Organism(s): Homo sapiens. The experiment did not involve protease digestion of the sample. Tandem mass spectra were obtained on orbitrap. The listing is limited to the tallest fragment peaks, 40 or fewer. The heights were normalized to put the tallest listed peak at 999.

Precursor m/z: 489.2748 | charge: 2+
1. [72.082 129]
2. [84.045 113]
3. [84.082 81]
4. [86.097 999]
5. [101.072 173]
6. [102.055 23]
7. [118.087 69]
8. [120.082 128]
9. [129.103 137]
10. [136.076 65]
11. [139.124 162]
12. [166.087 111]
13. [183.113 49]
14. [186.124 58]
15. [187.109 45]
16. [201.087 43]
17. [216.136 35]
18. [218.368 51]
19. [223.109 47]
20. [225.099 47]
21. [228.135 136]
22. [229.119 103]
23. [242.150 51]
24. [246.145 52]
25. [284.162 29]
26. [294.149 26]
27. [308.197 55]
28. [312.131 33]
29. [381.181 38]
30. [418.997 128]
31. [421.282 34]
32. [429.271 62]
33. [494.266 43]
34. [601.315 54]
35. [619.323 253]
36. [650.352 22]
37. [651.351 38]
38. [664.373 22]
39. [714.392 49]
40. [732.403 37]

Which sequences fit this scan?
SHSPPLLQV
Confidence: confident

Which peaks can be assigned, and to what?
86.097 is imm L/I; 619.323 is b6; 101.072 is imm Q; 228.135 is y2-H2O; 72.082 is imm V; 84.045 is imm Q-NH3; 229.119 is y2-NH3; 118.087 is y1; 308.197 is internal PPL; 601.315 is b6-H2O; 246.145 is y2; 242.150 is internal LQ; 714.392 is b7-H2O; 225.099 is b2; 732.403 is b7; 421.282 is internal PPLL; 312.131 is b3

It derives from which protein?
Nuclear factor interleukin-3-regulated protein (NFIL3, Q16649), residues 256 to 264.

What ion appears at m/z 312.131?
The identity of the m/z 312.131 peak is b3: the first 3 residues (SHS), charge 1+.

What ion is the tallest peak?
The ion imm L/I accounts for m/z 86.097: the immonium ion of leucine or isoleucine.

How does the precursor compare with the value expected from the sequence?
Theory gives m/z 489.2744; the error is then +0.9 ppm.